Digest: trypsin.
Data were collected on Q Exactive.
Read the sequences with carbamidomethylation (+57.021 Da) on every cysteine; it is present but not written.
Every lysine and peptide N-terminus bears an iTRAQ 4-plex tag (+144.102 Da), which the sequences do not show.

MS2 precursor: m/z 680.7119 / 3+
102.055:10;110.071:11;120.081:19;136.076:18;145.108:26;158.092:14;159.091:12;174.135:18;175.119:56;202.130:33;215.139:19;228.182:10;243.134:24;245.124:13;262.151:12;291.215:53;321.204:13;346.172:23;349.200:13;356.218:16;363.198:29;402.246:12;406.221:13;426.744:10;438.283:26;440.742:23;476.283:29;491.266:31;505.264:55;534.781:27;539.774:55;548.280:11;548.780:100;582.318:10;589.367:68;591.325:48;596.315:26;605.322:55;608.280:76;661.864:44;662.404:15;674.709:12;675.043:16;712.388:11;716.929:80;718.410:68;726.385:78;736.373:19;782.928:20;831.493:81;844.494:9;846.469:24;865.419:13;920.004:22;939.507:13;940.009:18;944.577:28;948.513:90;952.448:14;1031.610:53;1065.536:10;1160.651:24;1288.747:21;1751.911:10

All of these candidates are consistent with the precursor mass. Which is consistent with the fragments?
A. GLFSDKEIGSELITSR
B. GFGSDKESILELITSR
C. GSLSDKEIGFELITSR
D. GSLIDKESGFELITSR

B: GFGSDKESILELITSR. Number of matched b and y ions: 11 for A, 24 for B, 12 for C and 14 for D.

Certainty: almost certain
Peak labels: 102.055 is E immonium, 120.081 is F immonium, 145.108 is cleaved tag, 158.092 is y(1)-NH3, 174.135 is a(1), 175.119 is y(1), 202.130 is b(1), 215.139 is int IT, 243.134 is int LE, 245.124 is y(2)-NH3, 262.151 is y(2), 321.204 is a(2), 346.172 is y(3)-NH3, 349.200 is b(2), 356.218 is int ILE, 363.198 is y(3), 402.246 is int KE, 406.221 is b(3), 440.742 is b(6)²⁺, 476.283 is y(4), 505.264 is b(7)²⁺, 539.774 is b(8)-H2O²⁺, 548.780 is b(8)²⁺, 589.367 is y(5), 596.315 is b(9)-H2O²⁺, 605.322 is b(9)²⁺, 608.280 is b(5), 661.864 is b(10)²⁺, 674.709 is p-H2O³⁺, 675.043 is p-NH3³⁺, 716.929 is y(11)²⁺, 718.410 is y(6), 726.385 is b(11)²⁺, 782.928 is b(12)²⁺, 831.493 is y(7), 846.469 is y(14)²⁺, 920.004 is y(15)²⁺, 944.577 is y(8), 1031.610 is y(9), 1160.651 is y(10)